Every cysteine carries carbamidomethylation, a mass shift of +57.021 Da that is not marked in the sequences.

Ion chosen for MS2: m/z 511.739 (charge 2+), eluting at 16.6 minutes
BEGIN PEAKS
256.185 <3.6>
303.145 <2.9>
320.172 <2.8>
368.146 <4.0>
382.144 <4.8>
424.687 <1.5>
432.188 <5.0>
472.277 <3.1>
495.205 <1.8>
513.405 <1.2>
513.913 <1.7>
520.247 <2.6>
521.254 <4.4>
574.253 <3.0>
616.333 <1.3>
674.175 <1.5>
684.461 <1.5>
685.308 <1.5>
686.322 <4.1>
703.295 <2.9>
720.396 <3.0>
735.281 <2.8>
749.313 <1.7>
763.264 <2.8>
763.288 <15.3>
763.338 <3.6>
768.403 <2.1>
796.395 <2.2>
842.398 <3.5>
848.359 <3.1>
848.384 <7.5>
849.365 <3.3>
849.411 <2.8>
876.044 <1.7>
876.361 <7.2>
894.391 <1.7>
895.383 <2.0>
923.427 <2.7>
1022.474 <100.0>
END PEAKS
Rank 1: YREAY[+79.9663]LK (98%)
Molecular formula: C44H68N11O15P; Theoretical neutral mass: 1021.4634 Da; Bond coverage: 5 of 6; Protein: KRR1 small subunit processome component homolog (KRR1, Q13601); Protein's organism: Homo sapiens; Neutral mass: 1021.463 Da; Residues whose order the peaks leave open: Y1-R2
Ion assignments: 303.145 = b2-NH3 | 320.172 = b2 | 382.144 = b5^2+ | 432.188 = b3-NH3 | 520.247 = b4 | 574.253 = y4 | 685.308 = y5-H2O | 703.295 = y5 | 735.281 = a5 | 763.288 = b5 | 876.361 = b6

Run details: This one is from Homo sapiens. Sample details: strain: HEK293T; material: cell lysate; extract: TiO2 phosphopeptide enrichment. Digestion: trypsin.